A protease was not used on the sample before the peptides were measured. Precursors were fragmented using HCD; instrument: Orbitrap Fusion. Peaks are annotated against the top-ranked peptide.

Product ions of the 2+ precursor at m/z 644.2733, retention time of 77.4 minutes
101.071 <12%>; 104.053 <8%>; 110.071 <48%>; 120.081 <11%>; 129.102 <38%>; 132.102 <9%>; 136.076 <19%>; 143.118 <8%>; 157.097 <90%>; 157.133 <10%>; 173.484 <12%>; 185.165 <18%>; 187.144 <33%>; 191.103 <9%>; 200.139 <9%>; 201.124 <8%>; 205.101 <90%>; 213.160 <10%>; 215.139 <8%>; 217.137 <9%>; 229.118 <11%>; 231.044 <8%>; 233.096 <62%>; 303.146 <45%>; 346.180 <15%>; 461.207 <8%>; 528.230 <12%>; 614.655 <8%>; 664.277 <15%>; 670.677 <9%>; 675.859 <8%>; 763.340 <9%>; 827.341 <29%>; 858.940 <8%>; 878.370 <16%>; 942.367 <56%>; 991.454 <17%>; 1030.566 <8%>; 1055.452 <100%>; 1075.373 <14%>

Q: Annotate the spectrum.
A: Imm-M = 104.05; Imm-H = 110.07; Imm-F = 120.08; Imm-Y = 136.08; int. LD-CO = 201.12; a2 = 205.10; int. LD = 229.12; b2 = 233.10; y2 = 303.15; b3 = 346.18; b4 = 461.21; y8++ = 528.23; y5 = 664.28; y6-CH4SO = 763.34; y6 = 827.34; y7-CH4SO = 878.37; y7 = 942.37; y8-CH4SO = 991.45; y8 = 1055.45

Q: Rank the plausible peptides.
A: TMLDYDM[+15.9949]VHF, secure

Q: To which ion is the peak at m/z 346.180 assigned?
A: m/z 346.180 corresponds to b3, i.e. the first 3 residues (TML), charge 1+.

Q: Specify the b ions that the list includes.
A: b2, b3 and b4.

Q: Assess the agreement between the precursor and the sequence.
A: Against the calculated m/z of 644.2728, the error is +0.7 ppm.